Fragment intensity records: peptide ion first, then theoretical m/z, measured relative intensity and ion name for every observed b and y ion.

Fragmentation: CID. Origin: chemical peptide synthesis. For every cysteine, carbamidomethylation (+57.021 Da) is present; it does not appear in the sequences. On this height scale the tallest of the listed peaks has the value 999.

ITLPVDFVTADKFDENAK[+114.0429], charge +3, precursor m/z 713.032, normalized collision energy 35
[215.14:40] [b2]
[261.16:30] [y1]
[328.22:10] [b3]
[332.19:10] [y2]
[446.24:10] [y3]
[483.24:10] [y7++]
[575.28:20] [y4]
[676.33:10] [y11++]
[690.31:10] [y5]
[749.86:20] [y12++]
[807.38:30] [y13++]
[837.37:20] [y6]
[856.91:20] [y14++]
[905.44:999] [y15++]
[938.97:20] [b17++]
[961.98:500] [y16++]
[1012.50:130] [y17++]
[1252.58:10] [y10]

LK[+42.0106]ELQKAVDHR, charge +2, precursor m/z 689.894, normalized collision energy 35
[284.20:50] [b2]
[312.18:609] [y2]
[413.24:80] [b3]
[427.20:40] [y3]
[483.78:20] [y8++]
[526.27:90] [y4]
[548.30:20] [y9++]
[597.31:150] [y5]
[633.35:40] [y10++]
[654.38:70] [b5]
[725.41:80] [y6]
[782.48:40] [b6]
[853.46:90] [y7]
[952.58:80] [b8]
[966.55:70] [y8]
[1067.61:999] [b9]
[1095.59:90] [y9]
[1204.67:50] [b10]

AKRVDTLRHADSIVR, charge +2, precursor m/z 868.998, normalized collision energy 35
[356.24:30] [b3]
[474.30:999] [y4]
[570.34:424] [b5]
[589.33:61] [y5]
[632.35:272] [b11++]
[660.37:30] [y6]
[769.43:61] [y13++]
[781.94:636] [b14++]
[797.43:121] [y7]
[833.48:91] [y14++]
[940.57:91] [b8]
[1167.66:303] [y10]
[1263.69:908] [b11]
[1562.88:30] [b14]

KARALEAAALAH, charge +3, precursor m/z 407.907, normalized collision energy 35
[156.08:999] [y1]
[206.12:40] [y4++]
[214.14:30] [b4++]
[227.11:310] [y2]
[241.64:140] [y5++]
[270.68:70] [b5++]
[277.16:160] [y6++]
[335.21:340] [b6++]
[340.20:370] [y3]
[341.68:120] [y7++]
[370.72:470] [b7++]
[398.22:639] [y8++]
[411.24:270] [y4]
[427.28:90] [b4]
[433.74:290] [y9++]
[441.76:529] [b9++]
[482.27:639] [y5]
[498.30:559] [b10++]
[511.79:100] [y10++]
[533.82:809] [b11++]
[540.36:80] [b5]
[547.31:839] [y11++]
[553.31:569] [y6]
[669.40:100] [b6]
[682.35:60] [y7]
[740.44:80] [b7]
[795.44:30] [y8]
[811.48:40] [b8]
[866.47:60] [y9]
[882.52:30] [b9]

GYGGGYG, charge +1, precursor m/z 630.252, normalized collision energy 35
[221.09:10] [b2]
[239.10:30] [y2]
[278.11:10] [b3]
[296.12:30] [y3]
[335.14:110] [b4]
[353.15:40] [y4]
[392.16:180] [b5]
[410.17:180] [y5]
[555.22:999] [b6]

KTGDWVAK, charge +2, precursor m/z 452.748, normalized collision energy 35
[147.11:62] [y1]
[218.15:94] [y2]
[388.70:62] [y7++]
[402.20:156] [b4]
[503.30:281] [y4]
[675.35:312] [y6]
[687.35:125] [b6]
[758.38:250] [b7]
[776.39:999] [y7]

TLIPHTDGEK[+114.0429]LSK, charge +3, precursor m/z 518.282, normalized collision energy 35
[215.14:120] [b2]
[328.22:30] [b3]
[496.26:10] [y8++]
[564.79:110] [y9++]
[613.31:509] [y10++]
[669.85:999] [y11++]
[726.40:20] [y12++]